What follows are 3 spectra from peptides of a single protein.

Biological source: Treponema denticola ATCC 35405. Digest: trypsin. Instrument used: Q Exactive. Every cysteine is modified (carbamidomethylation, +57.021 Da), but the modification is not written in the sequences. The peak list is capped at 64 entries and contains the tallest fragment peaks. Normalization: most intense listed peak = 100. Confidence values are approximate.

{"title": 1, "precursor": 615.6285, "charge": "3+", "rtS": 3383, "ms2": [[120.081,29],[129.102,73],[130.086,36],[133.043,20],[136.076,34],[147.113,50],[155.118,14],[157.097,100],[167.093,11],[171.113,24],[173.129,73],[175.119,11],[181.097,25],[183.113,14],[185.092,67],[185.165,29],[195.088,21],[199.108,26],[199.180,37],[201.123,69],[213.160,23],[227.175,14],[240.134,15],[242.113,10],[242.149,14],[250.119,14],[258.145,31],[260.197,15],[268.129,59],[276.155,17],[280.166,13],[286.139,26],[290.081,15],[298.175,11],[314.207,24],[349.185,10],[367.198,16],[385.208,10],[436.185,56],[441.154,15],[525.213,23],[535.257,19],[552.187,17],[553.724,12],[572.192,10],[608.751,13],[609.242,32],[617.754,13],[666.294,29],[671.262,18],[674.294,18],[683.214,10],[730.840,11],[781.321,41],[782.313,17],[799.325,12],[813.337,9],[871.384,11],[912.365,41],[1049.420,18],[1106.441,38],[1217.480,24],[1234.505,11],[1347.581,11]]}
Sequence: SPTVIIQGHMDMVCEK (high)
Interpreted peaks:
147.113 y1
276.155 y2
436.185 y3
535.257 y4
268.129 y4++
666.294 y5
781.321 y6
912.365 y7
1049.420 y8
525.213 y8++
1106.441 y9
553.724 y9++
1234.505 y10
617.754 y10++
1347.581 y11
674.294 y11++
730.840 y12++
185.092 b2
286.139 b3
385.208 b4
129.102 y1-H2O
130.086 y1-NH3
1217.480 y10-NH3
608.751 y10-H2O++
609.242 y10-NH3++
367.198 b4-H2O
157.097 a2
258.145 a3
167.093 GH-CO internal
171.113 PT-CO internal
173.129 TV-CO internal
181.097 PT-H2O internal
183.113 TV-H2O internal
185.165 VI-CO internal
195.088 GH internal
199.108 PT internal
199.180 II-CO internal
201.123 TV internal
213.160 VI internal
227.175 II internal
242.149 IQ internal
280.166 PTV-H2O internal
290.081 CE internal
298.175 PTV internal
314.207 TVI internal
441.154 GHMD internal
133.043 C(cam) immonium

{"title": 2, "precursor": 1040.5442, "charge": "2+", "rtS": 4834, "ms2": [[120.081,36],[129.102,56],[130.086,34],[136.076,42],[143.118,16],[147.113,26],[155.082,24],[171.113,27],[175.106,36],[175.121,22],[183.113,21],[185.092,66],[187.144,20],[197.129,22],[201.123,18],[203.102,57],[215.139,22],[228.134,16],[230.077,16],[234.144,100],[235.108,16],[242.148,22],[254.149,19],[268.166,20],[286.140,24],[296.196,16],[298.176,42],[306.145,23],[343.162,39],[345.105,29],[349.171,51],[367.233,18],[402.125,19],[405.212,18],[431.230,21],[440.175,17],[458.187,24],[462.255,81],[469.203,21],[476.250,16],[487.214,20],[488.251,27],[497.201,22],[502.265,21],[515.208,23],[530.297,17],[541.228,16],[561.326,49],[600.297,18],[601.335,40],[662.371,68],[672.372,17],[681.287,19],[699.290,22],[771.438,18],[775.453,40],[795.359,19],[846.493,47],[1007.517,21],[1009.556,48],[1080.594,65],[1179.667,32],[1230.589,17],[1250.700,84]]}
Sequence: TTLGGDDGIAVAYALTVLDSK (high)
Interpreted peaks:
147.113 y1
234.144 y2
349.171 y3
462.255 y4
561.326 y5
662.371 y6
775.453 y7
846.493 y8
1009.556 y9
1080.594 y10
1179.667 y11
1250.700 y12
203.102 b2
129.102 y1-H2O
130.086 y1-NH3
185.092 b2-H2O
298.176 b3-H2O
699.290 b8-H2O
175.106 a2
143.118 LG-CO internal
171.113 LG internal
183.113 TV-H2O internal
187.144 TL-CO internal
197.129 TL-H2O internal
201.123 TV internal
215.139 TL internal
228.134 LGG internal
230.077 GGD internal
235.108 AY internal
242.148 GIA internal
286.140 DGI internal
306.145 AYA internal
343.162 LGGD internal
345.105 GGDD internal
405.212 AVAY internal
136.076 Y immonium

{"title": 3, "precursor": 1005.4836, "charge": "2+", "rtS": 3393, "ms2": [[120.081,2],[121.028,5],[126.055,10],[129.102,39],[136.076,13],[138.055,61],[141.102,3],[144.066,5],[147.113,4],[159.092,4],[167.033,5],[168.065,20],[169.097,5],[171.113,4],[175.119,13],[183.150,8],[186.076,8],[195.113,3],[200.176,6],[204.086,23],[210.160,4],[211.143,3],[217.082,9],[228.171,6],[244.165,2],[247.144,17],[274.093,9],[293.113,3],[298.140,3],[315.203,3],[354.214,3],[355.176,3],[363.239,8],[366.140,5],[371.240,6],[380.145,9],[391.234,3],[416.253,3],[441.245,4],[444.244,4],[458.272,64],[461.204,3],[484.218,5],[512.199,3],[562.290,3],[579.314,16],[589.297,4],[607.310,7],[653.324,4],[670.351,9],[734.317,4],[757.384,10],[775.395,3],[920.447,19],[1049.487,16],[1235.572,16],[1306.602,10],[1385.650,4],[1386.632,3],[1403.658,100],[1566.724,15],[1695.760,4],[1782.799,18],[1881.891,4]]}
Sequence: KVSEYPAWEYSPDSPVR (high)
Interpreted peaks:
175.119 y1
371.240 y3
458.272 y4
670.351 y6
757.384 y7
920.447 y8
1049.487 y9
1235.572 y10
1306.602 y11
1403.658 y12
1566.724 y13
1695.760 y14
1782.799 y15
228.171 b2
315.203 b3
444.244 b4
607.310 b5
775.395 b7
354.214 y3-NH3
441.245 y4-NH3
653.324 y6-NH3
1385.650 y12-H2O
1386.632 y12-NH3
210.160 b2-H2O
211.143 b2-NH3
589.297 b5-H2O
200.176 a2
416.253 a4
579.314 a5
141.102 PA-CO internal
169.097 PA internal
217.082 SE internal
293.113 EY internal
355.176 PAW internal
380.145 SEY internal
461.204 EYPA internal
484.218 PAWE internal
734.317 PAWEYS internal
136.076 Y immonium
159.092 W immonium

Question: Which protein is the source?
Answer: Cytosol non-specific dipeptidase (TDE_2228, Q73KJ0).

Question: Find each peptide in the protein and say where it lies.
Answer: SPTVIIQGHMDMVCEK (68-83), TTLGGDDGIAVAYALTVLDSK (110-130), KVSEYPAWEYSPDSPVR (389-405).

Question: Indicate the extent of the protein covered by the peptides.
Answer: Out of 481 residues, 54; that is 11%.